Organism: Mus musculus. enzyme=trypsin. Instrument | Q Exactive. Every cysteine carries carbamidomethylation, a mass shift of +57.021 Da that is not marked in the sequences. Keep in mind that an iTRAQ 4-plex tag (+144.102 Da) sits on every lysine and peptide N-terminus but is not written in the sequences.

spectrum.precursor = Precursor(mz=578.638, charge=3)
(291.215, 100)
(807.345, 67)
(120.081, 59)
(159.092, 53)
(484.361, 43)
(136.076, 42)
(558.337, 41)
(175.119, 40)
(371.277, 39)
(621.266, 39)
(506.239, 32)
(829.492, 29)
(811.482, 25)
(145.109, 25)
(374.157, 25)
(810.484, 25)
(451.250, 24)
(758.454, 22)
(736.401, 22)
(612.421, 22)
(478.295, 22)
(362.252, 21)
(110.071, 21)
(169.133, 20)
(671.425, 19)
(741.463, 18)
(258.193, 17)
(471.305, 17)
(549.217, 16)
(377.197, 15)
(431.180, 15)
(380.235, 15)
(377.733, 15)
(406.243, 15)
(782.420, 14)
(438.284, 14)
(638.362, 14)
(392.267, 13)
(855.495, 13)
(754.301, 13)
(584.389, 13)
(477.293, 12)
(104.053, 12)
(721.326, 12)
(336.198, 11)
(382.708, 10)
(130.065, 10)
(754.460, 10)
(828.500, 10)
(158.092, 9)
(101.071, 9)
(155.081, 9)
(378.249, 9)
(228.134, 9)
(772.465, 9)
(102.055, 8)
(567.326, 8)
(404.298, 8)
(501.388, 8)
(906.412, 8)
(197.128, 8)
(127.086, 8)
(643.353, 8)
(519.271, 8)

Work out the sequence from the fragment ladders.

The precursor's neutral mass is 1732.892 Da, given m/z 578.638 and charge 3+.

y ions, from the C-terminus, starting at water plus a proton (19.018):
y1 175.119: +156.101 = R
y3 377.197: +202.078 = tentatively A + M, or D + S, or T + T, order unknown
y4 506.239: +129.042 = E
y5 621.266: +115.027 = D
y6 807.345: +186.079 = W
y7 906.412: +99.067 = V
Delta mass, final y ion to intact peptide (MH+): 827.49 = a stretch of undetermined residues

b series, read from the N-terminus, beginning at a proton (1.007):
b1 258.193: +257.186 = L/I with the terminal +144.10
b2 371.277: +113.084 = L/I
b3 484.361: +113.084 = L/I
b4 612.421: +128.060 = Q
b5 741.463: +129.042 = E
b6 828.500: +87.037 = S

These singly charged ions give only part of the sequence: LLLQESVWDE<gap 202.078>R. Any L could be I.

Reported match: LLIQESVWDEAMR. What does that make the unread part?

202.078 = AM (calculated 202.078)
Whole peptide: calculated 1732.894 Da, measured 1732.892.

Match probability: 99%
Ion assignments: Q immonium at 101.071 | E immonium at 102.055 | M immonium at 104.053 | intact tag at 145.109 | y1-NH3 at 158.092 | W immonium at 159.092 | y1 at 175.119 | b1 at 258.193 | b2 at 371.277 | y3 at 377.197 | b3 at 484.361 | y4 at 506.239 | b4 at 612.421 | y5 at 621.266 | b5 at 741.463 | y6 at 807.345 | b6-H2O at 810.484 | b6-H2O isotope at 811.482 | b6 at 828.500 | y7 at 906.412